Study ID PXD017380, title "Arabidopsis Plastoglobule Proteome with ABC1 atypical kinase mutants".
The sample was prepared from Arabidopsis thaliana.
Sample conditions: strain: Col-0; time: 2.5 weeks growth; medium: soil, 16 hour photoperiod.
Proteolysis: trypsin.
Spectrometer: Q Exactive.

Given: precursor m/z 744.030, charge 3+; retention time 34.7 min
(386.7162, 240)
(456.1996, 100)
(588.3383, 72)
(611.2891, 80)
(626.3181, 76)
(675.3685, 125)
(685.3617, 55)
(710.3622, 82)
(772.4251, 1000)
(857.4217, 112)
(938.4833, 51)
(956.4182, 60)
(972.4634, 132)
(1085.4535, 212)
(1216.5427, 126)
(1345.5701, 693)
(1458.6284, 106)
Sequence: YPHNVVFDEDEIPSGVDVAK - 0.90
Modified residues: none
Matched intensity: 83%
Species: Arabidopsis thaliana
Observed mass: 2229.068 Da
Order taken from the database: Y1-V5, E9-D10, G15-K20
Matched peaks: 588.34 y6, 675.37 y7, 772.43 y8, 386.72 y8(2+), 611.29 b5, 710.36 b6, 857.42 b7, 972.46 b8, 1216.54 b10, 1345.57 b11, 1458.63 b12